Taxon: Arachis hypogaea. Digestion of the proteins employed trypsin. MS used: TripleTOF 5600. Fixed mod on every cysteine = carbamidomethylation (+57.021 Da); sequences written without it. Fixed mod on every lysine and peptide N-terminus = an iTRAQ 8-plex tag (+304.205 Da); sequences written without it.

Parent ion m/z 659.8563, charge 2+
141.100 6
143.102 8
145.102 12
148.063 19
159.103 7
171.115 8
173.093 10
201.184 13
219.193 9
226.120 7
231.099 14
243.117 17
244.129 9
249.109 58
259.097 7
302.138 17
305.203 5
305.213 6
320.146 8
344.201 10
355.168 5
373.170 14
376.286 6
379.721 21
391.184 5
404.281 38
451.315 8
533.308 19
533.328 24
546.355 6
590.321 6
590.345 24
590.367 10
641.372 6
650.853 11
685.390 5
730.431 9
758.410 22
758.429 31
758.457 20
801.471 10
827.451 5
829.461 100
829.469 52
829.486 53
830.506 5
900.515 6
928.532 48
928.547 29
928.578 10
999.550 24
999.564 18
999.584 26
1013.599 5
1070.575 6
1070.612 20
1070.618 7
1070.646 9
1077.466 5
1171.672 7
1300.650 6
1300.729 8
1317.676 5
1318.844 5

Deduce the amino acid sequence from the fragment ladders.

Precursor: m/z 659.8563; charge: 2+; neutral mass: 1317.698 Da.

y series, read from the C-terminus, starting from water plus a proton (19.018):
y1 148.063: +129.045 = E
y2 249.109: +101.046 = T
y3 320.146: +71.037 = A
y4 391.184: +71.038 = A
Difference between MH+ and the last y ion: 927.52 = an unread stretch

The b-ion series, read from the N-terminus, with a start of 1.007 (one proton):
b1 404.281: +403.274 = V with the terminal +304.21
b2 533.328: +129.047 = E
b3 590.345: +57.017 = G
b5 758.429: +168.084 = tentatively A + P, order unknown
b6 829.469: +71.040 = A
b7 928.547: +99.078 = V
b8 999.584: +71.037 = A
b9 1070.612: +71.028 = A
b10 1171.672: +101.060 = T
Delta (MH+ - H2O - last b): 129.02 = E

Together the steps give VEG(168.084 Da)AVAATE, with each open stretch written as its mass.

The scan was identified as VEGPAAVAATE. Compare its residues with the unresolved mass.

PA weighs 168.090, for the gap of 168.084.
Its calculated mass is 1317.708 Da, and the precursor gives 1317.698.

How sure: confident
Annotated peaks: y1 (148.063), y2 (249.109), y3 (320.146), y4 (391.184), b1 (404.281), b2 (533.328), b3 (590.345), b5 (758.429), b6 (829.469), b7 (928.547), b8 (999.584), b9 (1070.612), b10 (1171.672), y2-H2O (231.099), y3-H2O (302.138), y4-H2O (373.170), a1 (376.286), parent-H2O 2+ (650.853), internal AV (171.115), internal AT (173.093), internal GPA (226.120), internal AAT (244.129), whole tag (305.213)